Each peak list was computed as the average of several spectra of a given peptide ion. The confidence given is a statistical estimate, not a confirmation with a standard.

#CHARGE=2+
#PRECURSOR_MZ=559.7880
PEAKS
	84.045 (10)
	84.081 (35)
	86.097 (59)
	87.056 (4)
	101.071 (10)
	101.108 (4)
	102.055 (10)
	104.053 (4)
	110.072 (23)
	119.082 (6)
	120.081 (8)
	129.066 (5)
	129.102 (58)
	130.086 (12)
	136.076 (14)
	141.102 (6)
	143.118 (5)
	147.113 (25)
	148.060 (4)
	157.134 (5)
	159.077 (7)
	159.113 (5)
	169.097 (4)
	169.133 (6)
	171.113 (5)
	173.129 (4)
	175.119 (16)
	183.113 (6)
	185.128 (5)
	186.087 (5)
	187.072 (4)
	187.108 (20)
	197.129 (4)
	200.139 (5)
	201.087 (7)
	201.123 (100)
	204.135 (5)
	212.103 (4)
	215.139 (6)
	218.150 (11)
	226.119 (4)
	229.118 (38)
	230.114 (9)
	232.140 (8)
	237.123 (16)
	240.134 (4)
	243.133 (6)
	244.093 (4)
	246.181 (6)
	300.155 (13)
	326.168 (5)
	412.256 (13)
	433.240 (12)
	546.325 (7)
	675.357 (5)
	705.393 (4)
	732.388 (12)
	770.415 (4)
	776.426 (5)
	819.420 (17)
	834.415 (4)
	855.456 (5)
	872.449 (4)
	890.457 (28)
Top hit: DIASGEISQAK (confidence 99%)
Mods: none | Elemental formula: C46H79N13O19 | Calculated mass: 1117.5615 Da | Protein match: Glucokinase (glk, P0A6V8) | Organism: Escherichia coli | Stretches of unproven order: D1-I2, G5-E6, S8-Q9
Peak annotations: {"y1": 147.113, "y2": 218.150, "y4": 433.240, "y5": 546.325, "y7": 732.388, "y8": 819.420, "y9": 890.457, "b2": 229.118, "b3": 300.155, "y1-H2O": 129.102, "y1-NH3": 130.086, "y2-H2O": 200.139, "y9-H2O": 872.449, "a2": 201.123, "int IA-CO": 157.134, "int AS": 159.077, "int IA": 185.128, "int GE": 187.072, "int EI-CO": 215.139, "int EI": 243.133, "imm E-H2O": 84.045, "imm K-NH3": 84.081, "imm L/I": 86.097, "imm Q": 101.071, "imm K": 101.108, "imm E": 102.055}

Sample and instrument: The sample under study is from Escherichia coli. Precursor fragmentation: HCD.